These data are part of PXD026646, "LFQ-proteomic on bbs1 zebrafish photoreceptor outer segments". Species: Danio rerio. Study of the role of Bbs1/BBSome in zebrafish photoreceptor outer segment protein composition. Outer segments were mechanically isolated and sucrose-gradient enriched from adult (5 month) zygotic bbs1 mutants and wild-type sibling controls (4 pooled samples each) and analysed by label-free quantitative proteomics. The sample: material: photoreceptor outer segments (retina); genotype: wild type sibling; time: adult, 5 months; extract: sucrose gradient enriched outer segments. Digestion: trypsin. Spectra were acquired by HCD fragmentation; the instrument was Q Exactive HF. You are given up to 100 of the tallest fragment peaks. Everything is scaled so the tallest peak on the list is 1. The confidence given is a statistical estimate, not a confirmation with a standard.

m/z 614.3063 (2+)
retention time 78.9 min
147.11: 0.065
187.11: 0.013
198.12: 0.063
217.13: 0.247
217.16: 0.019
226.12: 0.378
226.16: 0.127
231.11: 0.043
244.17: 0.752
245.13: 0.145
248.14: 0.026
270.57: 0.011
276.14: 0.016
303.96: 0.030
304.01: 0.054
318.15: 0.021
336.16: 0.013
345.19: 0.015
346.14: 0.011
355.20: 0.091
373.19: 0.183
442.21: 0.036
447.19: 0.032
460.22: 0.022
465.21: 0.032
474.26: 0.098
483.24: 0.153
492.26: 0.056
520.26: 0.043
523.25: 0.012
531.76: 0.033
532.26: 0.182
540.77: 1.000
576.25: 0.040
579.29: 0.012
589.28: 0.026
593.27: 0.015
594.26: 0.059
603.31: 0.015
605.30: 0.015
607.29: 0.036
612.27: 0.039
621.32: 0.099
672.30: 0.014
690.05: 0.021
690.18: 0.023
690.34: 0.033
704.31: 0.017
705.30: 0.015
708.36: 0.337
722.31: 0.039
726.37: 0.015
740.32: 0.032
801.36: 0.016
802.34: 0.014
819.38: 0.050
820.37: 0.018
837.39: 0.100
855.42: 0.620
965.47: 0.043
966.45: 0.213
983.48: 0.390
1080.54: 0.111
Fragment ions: y1 +K = 147.11 | y2 +P = 244.17 | y4 +TE = 474.26 | y5 +F = 621.32 | y6 +S = 708.36 | y7 +F = 855.42 | y8 +Q = 983.48 | y9 +P = 1080.54 | y9++ = 540.77 | b2 +FP = 245.13 | b3 +Q = 373.19 | b4 +F = 520.26 | b5 +S = 607.29 | y2-H2O = 226.16 | y3-H2O = 355.20 | y5-H2O = 603.31 | y8-H2O = 965.47 | y8-H2O++ = 483.24 | y9-H2O++ = 531.76 | y9-NH3++ = 532.26 | b5-H2O = 589.28 | b7-H2O = 837.39 | a2 = 217.13 | a3 = 345.19 | a4 = 492.26 | parent-H2O++ = 605.30 | internal PQ-CO = 198.12 | internal PQ = 226.12 | internal QF-CO = 248.14 | internal QF = 276.14 | internal SFT-H2O = 318.15 | internal SFT = 336.16 | internal PQFS = 460.22
Likeliest peptide: FPQFSFTEPK
ID confidence: confident, 99%
PTMs: none; Matched intensity: 85%; Bonds covered: 8 of 9; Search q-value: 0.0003; Source protein: ATP synthase-coupling factor 6, mitochondrial (atp5pf, B8JM34); Precursor neutral mass: 1226.598 Da; Order not shown by the fragments: T7-E8